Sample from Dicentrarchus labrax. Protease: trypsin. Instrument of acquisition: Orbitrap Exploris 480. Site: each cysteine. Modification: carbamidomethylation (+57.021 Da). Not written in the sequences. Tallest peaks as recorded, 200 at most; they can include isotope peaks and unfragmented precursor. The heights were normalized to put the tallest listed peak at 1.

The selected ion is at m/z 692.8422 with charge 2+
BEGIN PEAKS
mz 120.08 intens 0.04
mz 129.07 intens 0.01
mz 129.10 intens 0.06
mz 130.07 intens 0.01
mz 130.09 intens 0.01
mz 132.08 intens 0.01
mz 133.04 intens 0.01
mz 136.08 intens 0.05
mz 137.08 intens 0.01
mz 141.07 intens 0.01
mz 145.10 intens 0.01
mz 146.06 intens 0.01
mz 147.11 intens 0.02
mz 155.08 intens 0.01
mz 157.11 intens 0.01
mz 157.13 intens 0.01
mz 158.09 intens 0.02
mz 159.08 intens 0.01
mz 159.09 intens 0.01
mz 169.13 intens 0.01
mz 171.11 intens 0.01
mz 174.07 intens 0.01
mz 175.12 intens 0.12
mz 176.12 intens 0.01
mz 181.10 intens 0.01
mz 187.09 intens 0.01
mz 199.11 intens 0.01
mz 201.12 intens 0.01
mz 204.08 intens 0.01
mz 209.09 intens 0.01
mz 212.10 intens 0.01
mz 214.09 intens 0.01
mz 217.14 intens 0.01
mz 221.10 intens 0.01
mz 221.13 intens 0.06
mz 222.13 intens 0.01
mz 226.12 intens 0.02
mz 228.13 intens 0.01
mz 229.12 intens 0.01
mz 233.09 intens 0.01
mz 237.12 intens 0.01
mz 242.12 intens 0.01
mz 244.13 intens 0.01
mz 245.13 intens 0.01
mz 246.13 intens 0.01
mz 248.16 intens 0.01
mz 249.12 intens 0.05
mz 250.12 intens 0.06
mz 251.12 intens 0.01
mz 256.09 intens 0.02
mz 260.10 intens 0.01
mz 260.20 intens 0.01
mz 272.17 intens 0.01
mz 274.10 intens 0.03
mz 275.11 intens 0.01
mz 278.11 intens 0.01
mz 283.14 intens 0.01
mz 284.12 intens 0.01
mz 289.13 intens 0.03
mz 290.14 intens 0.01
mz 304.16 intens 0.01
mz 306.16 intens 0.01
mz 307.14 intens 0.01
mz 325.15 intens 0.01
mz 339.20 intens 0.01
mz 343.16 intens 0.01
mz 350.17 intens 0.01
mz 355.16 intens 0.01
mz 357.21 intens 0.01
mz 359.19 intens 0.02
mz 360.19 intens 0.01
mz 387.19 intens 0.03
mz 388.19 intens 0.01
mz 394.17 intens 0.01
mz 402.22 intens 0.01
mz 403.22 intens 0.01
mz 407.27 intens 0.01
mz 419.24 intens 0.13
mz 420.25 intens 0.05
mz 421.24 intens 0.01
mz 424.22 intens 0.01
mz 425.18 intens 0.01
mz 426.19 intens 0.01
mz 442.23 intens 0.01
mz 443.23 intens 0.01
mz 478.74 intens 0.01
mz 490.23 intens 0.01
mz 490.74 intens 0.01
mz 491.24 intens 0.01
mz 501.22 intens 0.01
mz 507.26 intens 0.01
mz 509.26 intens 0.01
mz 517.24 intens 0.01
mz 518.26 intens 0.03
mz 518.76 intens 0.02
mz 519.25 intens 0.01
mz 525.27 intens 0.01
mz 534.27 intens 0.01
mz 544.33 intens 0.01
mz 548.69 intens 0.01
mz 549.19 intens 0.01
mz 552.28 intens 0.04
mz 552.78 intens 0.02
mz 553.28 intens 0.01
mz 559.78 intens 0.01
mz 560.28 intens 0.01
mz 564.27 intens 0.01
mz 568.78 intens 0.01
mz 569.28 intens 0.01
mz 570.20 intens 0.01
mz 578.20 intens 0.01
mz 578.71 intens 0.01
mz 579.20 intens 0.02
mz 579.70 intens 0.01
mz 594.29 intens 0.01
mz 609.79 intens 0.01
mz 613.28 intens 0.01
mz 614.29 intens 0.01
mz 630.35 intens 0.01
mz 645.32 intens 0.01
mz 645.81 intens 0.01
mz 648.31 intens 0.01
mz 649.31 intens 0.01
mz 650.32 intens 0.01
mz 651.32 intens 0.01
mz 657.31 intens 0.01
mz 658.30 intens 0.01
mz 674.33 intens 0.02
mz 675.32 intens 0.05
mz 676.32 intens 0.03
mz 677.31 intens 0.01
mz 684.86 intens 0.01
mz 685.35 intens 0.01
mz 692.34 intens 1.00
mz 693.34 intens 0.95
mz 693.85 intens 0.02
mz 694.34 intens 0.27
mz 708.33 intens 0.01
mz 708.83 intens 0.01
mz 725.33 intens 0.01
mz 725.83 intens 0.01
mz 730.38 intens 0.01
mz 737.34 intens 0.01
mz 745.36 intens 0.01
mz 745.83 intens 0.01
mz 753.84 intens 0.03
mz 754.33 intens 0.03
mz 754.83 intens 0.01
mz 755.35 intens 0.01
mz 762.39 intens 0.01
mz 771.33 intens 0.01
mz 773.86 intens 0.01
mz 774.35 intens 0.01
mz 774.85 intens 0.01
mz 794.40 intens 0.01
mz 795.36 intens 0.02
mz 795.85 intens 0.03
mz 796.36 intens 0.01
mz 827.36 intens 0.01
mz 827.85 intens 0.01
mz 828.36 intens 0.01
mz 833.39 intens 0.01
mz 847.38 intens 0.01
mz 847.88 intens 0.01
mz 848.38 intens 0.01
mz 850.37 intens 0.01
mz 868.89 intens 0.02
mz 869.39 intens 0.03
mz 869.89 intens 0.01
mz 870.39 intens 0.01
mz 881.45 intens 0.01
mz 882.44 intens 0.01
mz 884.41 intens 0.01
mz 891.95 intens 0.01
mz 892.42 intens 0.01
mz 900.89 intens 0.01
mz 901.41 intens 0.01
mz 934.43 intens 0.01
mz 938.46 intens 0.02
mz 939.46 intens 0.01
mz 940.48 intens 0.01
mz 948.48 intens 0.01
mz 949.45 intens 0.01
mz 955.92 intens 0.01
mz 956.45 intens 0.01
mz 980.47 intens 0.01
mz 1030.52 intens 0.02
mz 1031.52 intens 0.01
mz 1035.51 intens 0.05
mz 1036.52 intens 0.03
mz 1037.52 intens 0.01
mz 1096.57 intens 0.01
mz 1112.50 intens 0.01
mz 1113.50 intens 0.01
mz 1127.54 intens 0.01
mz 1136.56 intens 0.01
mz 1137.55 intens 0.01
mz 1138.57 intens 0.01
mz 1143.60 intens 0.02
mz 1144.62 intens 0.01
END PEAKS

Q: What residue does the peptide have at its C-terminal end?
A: K, lysine.

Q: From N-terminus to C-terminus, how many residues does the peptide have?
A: Its length is 13 residues.

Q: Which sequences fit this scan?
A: {"TFTPGSTVSISCK": "99%"}

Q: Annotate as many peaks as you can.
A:
147.11,y1+ +K
307.14,y2+ +C
394.17,y3+ +S
507.26,y4+ +I
594.29,y5+ +S
794.40,y7+ +TV
881.45,y8+ +S
938.46,y9+ +G
1035.51,y10+ +P
518.26,y10++
1136.56,y11+ +T
568.78,y11++
249.12,b2+ +TF
350.17,b3+ +T
129.10,y1-H2O+
130.09,y1-NH3+
289.13,y2-H2O+
490.23,y4-NH3+
509.26,y10-H2O++
559.78,y11-H2O++
221.13,a2+
242.12,internal PGS
343.16,internal TPGS
442.23,internal PGSTV
120.08,imm F
133.04,imm C(cam)
222.13,a2+ 13C
290.14,y2-H2O+ 13C
443.23,internal PGSTV 13C
518.76,y10++ 13C
569.28,y11++ 13C
939.46,y9+ 13C
1036.52,y10+ 13C
1037.52,y10+ 13C2

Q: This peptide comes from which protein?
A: Ig-like domain-containing protein (A0A8P4GJW3), residues 32 to 44.

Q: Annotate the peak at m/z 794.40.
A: Assignment for m/z 794.40: y7+, i.e. the last 7 residues (TVSISCK), charge 1+.

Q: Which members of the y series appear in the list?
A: y1, y2, y3, y4, y5, y7, y8, y9, y10 and y11.

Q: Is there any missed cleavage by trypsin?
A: Zero missed sites.